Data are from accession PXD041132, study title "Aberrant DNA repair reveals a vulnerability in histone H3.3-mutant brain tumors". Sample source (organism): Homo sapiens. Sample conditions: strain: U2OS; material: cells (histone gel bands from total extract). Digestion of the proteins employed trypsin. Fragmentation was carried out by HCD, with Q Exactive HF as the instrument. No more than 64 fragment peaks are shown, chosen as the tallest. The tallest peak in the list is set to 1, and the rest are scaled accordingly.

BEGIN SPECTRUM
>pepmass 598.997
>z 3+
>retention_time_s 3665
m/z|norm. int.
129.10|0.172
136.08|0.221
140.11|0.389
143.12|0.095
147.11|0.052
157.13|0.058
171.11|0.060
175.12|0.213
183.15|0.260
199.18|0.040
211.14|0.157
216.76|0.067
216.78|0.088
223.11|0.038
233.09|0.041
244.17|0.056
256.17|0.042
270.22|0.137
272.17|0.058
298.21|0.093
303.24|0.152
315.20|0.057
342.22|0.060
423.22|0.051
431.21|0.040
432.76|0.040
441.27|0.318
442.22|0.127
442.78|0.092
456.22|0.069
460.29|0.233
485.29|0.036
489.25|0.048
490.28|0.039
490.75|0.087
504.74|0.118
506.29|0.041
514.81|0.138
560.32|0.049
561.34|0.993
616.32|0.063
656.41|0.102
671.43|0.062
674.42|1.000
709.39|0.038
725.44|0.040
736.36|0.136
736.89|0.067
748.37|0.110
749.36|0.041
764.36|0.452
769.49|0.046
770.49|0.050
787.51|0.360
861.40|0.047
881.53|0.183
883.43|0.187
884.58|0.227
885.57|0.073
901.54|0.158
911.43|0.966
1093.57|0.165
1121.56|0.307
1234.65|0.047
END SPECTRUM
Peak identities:
m/z 175.12: y(1) +R
m/z 460.29: y(3) +TK(prop)
m/z 561.34: y(4) +T
m/z 674.42: y(5) +L
m/z 787.51: y(6) +L
m/z 442.78: y(7)(2+) +P
m/z 764.36: b(6)
m/z 911.43: b(7) +F
m/z 456.22: b(7)(2+)
m/z 504.74: b(8)(2+) +P
m/z 1121.56: b(9) +L
m/z 1234.65: b(10) +L
m/z 342.22: y(2)-NH3
m/z 656.41: y(5)-H2O
m/z 769.49: y(6)-H2O
m/z 770.49: y(6)-NH3
m/z 233.09: b(2)-H2O
m/z 223.11: a(2)
m/z 736.36: a(6)
m/z 883.43: a(7)
m/z 1093.57: a(9)
m/z 183.15: internal-PL-CO
m/z 211.14: internal-PL
m/z 136.08: Imm-Y
First choice: YSLRDEFPLLTTK(prop)R 90%
PTMs: propionylation on K13
Molecular formula: C82H131N21O24
Calculated mass: 1793.9676 Da
Intensity explained: 63%
Bonds covered: 7 of 13
Species: Homo sapiens
Stretches of unproven order: Y1-E6, T12-K13